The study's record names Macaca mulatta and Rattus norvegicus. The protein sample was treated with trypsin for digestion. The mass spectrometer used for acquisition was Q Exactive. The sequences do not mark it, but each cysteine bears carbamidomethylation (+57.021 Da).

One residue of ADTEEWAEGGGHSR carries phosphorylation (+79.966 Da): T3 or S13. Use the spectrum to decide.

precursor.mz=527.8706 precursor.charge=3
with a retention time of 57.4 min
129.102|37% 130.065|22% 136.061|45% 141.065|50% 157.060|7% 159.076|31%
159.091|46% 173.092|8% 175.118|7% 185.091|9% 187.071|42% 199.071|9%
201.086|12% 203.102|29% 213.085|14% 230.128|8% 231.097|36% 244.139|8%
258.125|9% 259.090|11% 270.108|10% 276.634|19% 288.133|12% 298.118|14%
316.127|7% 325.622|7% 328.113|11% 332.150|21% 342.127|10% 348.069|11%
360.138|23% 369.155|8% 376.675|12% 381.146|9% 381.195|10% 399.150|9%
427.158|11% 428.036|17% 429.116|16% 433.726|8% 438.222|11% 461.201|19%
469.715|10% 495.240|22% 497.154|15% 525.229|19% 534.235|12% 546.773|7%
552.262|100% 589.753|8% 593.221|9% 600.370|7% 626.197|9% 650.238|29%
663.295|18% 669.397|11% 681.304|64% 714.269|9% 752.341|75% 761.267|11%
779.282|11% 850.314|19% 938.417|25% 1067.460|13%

It is S13, and not T3, that fits y6+ at 650.238, y7+ at 779.282 and y8+ at 850.314. The modification is on S13: ADTEEWAEGGGHS[Phospho]R.

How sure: 0.99
Matched peaks:
  159.076 a2+
  159.091 immonium W
  173.092 int. AE-CO
  175.118 y1+
  187.071 b2+
  201.086 int. AE
  203.102 int. TE-CO
  213.085 int. TE-H2O
  230.128 int. WA-CO
  231.097 int. TE
  244.139 y2-H3PO4+
  258.125 int. WA
  259.090 int. EE
  270.108 b3-H2O+
  276.634 y6-H3PO4++
  288.133 int. EW-CO
  298.118 int. EW-H2O
  316.127 int. EW
  325.622 y6++
  342.127 int. TEE-H2O
  360.138 int. TEE
  376.675 y8-H3PO4++
  381.195 y3-H3PO4+
  399.150 b4-H2O+
  438.222 y4-H3PO4+
  469.715 y9-H3PO4++
  495.240 y5-H3PO4+
  534.235 y10-H3PO4++
  552.262 y6-H3PO4+
  593.221 y5+
  650.238 y6+
  681.304 y7-H3PO4+
  714.269 b6-H2O+
  752.341 y8-H3PO4+
  761.267 y7-H2O+
  779.282 y7+
  850.314 y8+
  938.417 y9-H3PO4+
  1067.460 y10-H3PO4+